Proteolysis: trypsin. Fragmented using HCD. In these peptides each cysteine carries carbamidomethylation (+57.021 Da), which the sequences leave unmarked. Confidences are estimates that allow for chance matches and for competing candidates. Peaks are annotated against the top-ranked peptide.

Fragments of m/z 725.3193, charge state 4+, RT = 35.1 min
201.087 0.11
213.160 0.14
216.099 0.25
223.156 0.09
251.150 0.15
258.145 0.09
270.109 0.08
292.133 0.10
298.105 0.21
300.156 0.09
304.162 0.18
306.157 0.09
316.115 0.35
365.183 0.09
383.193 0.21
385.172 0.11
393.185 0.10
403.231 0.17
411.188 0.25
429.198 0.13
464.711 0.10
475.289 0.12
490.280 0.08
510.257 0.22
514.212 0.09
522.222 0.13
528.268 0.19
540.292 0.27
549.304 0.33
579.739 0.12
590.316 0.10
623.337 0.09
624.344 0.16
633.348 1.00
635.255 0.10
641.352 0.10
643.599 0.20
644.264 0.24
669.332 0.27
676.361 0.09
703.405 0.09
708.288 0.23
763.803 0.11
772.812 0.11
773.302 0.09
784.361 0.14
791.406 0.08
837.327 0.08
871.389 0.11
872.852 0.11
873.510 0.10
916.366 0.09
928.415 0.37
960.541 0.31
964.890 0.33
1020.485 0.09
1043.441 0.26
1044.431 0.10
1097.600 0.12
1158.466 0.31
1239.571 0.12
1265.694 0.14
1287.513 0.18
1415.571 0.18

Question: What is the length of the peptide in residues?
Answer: It has 28 residues.

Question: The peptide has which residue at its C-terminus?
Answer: R = arginine.

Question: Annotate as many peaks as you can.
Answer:
ion	m/z
y2 +ER	304.16
y3 +V	403.23
y4 +H	540.29
y5 +E	669.33
y6 +D	784.36
y7 +S	871.39
y8 +G	928.42
y8^2	464.71
y9 +D	1043.44
y9^2	522.22
y10 +D	1158.47
y10^2	579.74
y11 +E	1287.51
y11^2	644.26
y13 +GA	1415.57
y13^2	708.29
y14^2 +E	772.81
y15^2 +E	837.33
y16^2 +A	872.85
y17^2 +S	916.37
y18^2 +P	964.89
y18^3	643.60
b3 +EGE	316.12
b4 +I	429.20
b5 +V	528.27
b6 +L	641.35
y11-H2O^2	635.26
y14-H2O^2	763.80
b3-H2O	298.11
b4-H2O	411.19
b5-H2O	510.26
b6-H2O	623.34
internal AE	201.09
internal IV	213.16
internal AGS	216.10
internal GEI	300.16
internal PSAE	385.17
internal PSAEE	514.21

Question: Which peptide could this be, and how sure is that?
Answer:
1. EGEIVLAGSNPSAEEGAEDDGSDEHVER (firm, 99%)

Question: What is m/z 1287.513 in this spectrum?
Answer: Identity of m/z 1287.513: y11 - the last 11 residues (EDDGSDEHVER), charge 1+.

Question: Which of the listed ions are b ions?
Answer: b3, b4, b5 and b6.